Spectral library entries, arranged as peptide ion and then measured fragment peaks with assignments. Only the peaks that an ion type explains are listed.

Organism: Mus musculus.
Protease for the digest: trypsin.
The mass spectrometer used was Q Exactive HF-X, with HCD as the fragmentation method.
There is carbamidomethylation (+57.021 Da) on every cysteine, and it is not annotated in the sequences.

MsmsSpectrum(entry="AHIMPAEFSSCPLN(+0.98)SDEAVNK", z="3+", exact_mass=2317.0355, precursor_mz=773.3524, peakList=[(120.081,0.61,"immonium F"),(129.103,0.20,"y1-H2O"),(133.043,0.39,"immonium C(cam)"),(147.113,0.10,"y1"),(183.149,0.25,"internal-PL-CO"),(209.104,0.14,"b2"),(211.144,0.11,"internal-PL"),(261.156,0.26,"y2"),(322.187,0.30,"b3"),(431.261,0.09,"y4"),(449.217,0.15,"b8^2"),(453.228,0.26,"b4"),(483.730,0.09,"b9-H2O^2"),(492.734,0.17,"b9^2"),(527.248,0.10,"b10-H2O^2"),(544.268,0.48,"y10^2"),(560.299,0.08,"y5"),(624.282,0.13,"y11^2"),(750.360,0.67,"b7"),(762.364,0.21,"y7"),(877.389,0.63,"y8"),(897.428,0.26,"b8"),(966.451,0.08,"b9-H2O"),(984.466,0.12,"b9"),(990.473,0.17,"y9"),(1053.488,0.16,"b10-H2O"),(1071.500,0.10,"b10"),(1087.527,1.00,"y10"),(1231.526,0.17,"b11")])
Posterior probability: 0.99

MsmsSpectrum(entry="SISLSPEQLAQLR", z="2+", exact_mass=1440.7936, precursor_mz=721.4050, peakList=[(173.129,0.52,"a2"),(175.119,0.18,"y1"),(201.123,0.40,"b2"),(242.150,0.08,"internal-QL"),(270.145,0.28,"b3-H2O"),(288.156,0.34,"b3"),(383.230,0.12,"b4-H2O"),(470.262,0.06,"b5-H2O"),(477.772,0.27,"y8^2"),(487.302,0.10,"y4"),(488.271,0.07,"b5"),(521.290,0.15,"y9^2"),(600.389,0.07,"y5"),(728.445,0.09,"y6"),(938.478,0.31,"b9-NH3"),(954.538,1.00,"y8"),(1041.568,0.51,"y9"),(1154.658,0.07,"y10"),(1241.687,0.20,"y11")])
Posterior probability: 0.99